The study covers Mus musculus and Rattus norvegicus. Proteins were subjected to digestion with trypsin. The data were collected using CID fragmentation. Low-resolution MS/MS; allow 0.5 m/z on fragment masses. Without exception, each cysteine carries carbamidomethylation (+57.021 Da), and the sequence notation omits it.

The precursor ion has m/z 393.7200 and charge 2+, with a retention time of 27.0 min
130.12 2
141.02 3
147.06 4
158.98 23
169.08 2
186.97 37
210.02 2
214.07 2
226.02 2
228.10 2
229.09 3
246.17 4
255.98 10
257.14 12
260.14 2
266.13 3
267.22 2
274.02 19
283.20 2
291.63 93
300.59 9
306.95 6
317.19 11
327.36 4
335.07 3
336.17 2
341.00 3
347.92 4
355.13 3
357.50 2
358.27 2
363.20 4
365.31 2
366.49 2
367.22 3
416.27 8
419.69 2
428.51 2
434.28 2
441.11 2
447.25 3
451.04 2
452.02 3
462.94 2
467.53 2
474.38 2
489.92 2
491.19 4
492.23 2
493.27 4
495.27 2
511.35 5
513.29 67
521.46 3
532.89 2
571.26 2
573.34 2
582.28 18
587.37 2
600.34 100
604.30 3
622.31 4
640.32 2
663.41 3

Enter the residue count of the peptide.
Number of residues: 8.

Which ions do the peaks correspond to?
y(1) +K: 147.06
y(3) +GL: 317.19
y(4) +V: 416.27
y(5) +P: 513.29
y(5)^2: 257.14
y(6) +S: 600.34
y(6)^2: 300.59
b(2) +DA: 186.97
b(3) +S: 274.02
b(7): 640.32
y(6)-H2O: 582.28
y(6)-H2O^2: 291.63
b(3)-H2O: 255.98
b(7)-H2O: 622.31
a(2): 158.98

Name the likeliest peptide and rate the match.
  DASPVGLK (99%)

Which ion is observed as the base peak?
m/z 600.34 represents y(6), namely the last 6 residues (SPVGLK), charge 1+.

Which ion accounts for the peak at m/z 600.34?
m/z 600.34 is y(6): the last 6 residues (SPVGLK), charge 1+.

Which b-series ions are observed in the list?
b2, b3 and b7.